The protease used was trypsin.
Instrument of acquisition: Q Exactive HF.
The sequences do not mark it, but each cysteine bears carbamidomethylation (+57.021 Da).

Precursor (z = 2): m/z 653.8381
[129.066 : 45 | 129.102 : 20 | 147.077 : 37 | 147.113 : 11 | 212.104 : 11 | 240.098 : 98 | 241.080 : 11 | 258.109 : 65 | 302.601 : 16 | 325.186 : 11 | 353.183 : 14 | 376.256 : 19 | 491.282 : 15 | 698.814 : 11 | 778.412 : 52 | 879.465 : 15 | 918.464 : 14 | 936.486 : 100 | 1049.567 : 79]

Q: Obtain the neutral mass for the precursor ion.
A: The m/z less the proton mass (1.00728), all multiplied by 2, is 1305.662 Da.

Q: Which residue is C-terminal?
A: Lysine (K)

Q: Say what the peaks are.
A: [(147.113, "y1 +K"), (376.256, "y3 +TK"), (491.282, "y4 +D"), (778.412, "y7 +GMV"), (879.465, "y8 +T"), (936.486, "y9 +G"), (1049.567, "y10 +L"), (258.109, "b2 +EQ"), (129.102, "y1-H2O"), (918.464, "y9-H2O"), (240.098, "b2-H2O"), (241.080, "b2-NH3"), (353.183, "b3-H2O")]

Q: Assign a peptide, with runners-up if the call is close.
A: EQLGTGMVDTKK - confident, 99%

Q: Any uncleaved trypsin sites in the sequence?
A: The missed-cleavage count is 1, with no cut after K11.

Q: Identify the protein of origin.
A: Elongation factor Ts (tsf, A0A4Y3QPW3, Microbacterium testaceum), residues 14 to 25; it is shared, with other genes numbering 1.